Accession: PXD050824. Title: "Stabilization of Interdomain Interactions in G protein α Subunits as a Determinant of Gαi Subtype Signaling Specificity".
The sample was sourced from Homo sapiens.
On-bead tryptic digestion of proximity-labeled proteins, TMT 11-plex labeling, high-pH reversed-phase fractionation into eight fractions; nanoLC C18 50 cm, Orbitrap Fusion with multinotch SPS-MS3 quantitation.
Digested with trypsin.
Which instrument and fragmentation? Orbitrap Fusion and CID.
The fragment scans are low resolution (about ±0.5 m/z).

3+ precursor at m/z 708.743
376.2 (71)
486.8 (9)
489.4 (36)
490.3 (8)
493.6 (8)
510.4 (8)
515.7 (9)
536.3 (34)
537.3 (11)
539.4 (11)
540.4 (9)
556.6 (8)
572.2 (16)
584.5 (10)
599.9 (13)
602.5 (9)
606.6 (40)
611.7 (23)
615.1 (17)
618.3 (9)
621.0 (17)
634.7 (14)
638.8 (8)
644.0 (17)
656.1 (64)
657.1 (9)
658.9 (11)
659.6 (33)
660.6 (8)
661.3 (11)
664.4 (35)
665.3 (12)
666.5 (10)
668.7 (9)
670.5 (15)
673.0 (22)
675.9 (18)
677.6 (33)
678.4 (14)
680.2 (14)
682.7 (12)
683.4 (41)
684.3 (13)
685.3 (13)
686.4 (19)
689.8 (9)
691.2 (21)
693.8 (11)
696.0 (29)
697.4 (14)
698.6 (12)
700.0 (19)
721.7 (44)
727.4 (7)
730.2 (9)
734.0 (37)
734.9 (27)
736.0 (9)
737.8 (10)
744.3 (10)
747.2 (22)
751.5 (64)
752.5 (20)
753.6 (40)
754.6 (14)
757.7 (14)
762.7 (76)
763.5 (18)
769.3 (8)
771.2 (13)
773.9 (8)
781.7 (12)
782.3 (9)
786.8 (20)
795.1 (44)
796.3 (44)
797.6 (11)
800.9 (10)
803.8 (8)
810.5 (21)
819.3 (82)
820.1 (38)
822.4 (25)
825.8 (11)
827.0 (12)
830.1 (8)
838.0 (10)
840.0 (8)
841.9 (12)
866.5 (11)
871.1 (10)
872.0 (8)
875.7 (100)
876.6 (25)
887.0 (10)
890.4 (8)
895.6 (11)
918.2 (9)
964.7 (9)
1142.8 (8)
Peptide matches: {"(tmt)-LVFDPVELSVLFC(cam)K(tmt)": "90%"}
Modified residues: a TMT 6/10/11-plex tag on the N-terminus, carbamidomethylation on C13 and a TMT 6/10/11-plex tag on K14; Formula: C95[13C]8H164N18[15N]2O25S; Backbone bonds with an ion: 6 of 13; Measured neutral mass: 2123.207 Da; Order not shown by the fragments: L1-V2, F3-L8, V10-L11
Matched peaks: 376.2 [y1+], 536.3 [y2+], 683.4 [y3+], 895.6 [y5+], 841.9 [y12++], 1142.8 [b8+], 721.7 [b11++], 795.1 [b12++], 686.4 [b4-H2O+], 606.6 [b9-H2O++], 656.1 [b10-H2O++], 537.3 [y2+ M+1], 684.3 [y3+ M+1]